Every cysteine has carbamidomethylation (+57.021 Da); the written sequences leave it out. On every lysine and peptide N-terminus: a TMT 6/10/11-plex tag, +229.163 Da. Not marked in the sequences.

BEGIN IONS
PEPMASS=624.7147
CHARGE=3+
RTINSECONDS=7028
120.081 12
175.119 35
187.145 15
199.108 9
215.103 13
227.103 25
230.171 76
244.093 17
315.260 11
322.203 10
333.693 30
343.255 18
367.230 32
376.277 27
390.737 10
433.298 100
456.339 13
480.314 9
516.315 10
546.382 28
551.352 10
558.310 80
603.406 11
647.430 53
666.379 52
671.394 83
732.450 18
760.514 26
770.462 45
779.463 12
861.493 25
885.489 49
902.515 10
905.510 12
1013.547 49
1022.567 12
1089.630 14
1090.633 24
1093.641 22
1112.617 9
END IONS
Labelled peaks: 215.103 -> VD internal, 230.171 -> whole tag, 244.093 -> DQ internal, 376.277 -> y1, 433.298 -> y2, 546.382 -> y3, 558.310 -> b3, 647.430 -> y4, 671.394 -> b4, 760.514 -> y5, 770.462 -> b5, 885.489 -> b6, 1013.547 -> b7, 1112.617 -> b8
Possible sequences: {"VNDIVDQVITIGK": "99%"}
PTMs: only the fixed ones | Precursor mass error: +4.8 ppm | Intensity explained: 59% | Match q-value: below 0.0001 | Protein's organism: Mus musculus | Neutral mass: 1871.122 Da
Apparently also in the isolation window: LLFEELVR [z=2] - 175.119 -> y1, 456.339 -> b2, 516.315 -> y4, 603.406 -> b3, 732.450 -> b4, 861.493 -> b5, 905.510 -> y7

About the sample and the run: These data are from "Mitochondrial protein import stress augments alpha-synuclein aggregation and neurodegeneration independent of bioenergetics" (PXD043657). Species of origin: Mus musculus. Conditions of this sample: material: spinal cord, Triton X-100 insoluble fraction; extract: 0.5% Triton X-100 insoluble fraction. Protease used: trypsin. Instrument = Orbitrap Fusion Lumos.